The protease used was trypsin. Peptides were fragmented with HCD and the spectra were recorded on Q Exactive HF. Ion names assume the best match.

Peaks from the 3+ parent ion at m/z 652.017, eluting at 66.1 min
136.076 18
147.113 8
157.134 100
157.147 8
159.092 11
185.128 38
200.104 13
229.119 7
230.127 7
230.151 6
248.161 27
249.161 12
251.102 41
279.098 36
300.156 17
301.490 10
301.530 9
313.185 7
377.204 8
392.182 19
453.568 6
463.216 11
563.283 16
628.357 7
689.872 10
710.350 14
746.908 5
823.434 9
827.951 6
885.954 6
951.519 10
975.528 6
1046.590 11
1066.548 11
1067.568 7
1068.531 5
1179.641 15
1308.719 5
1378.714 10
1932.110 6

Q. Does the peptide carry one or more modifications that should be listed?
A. No reportable modification.

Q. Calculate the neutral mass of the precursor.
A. 1953.029 Da [(m/z − 1.00728) × 3].

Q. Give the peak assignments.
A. 147.11 -> y_1, 248.16 -> y_2, 377.20 -> y_3, 563.28 -> y_4, 710.35 -> y_5, 823.43 -> y_6, 1066.55 -> y_8, 1179.64 -> y_9, 689.87 -> y_11²⁺, 827.95 -> y_13²⁺, 185.13 -> b_2, 300.16 -> b_3, 463.22 -> b_4, 230.15 -> y_2-H2O, 157.13 -> a_2, 200.10 -> internal AQ, 229.12 -> internal LD, 251.10 -> internal DY-CO, 279.10 -> internal DY, 313.19 -> internal IAQ, 392.18 -> internal LDY, 136.08 -> Imm-Y, 159.09 -> Imm-W

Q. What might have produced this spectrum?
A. ALDYIAQIDKIFWETK, firm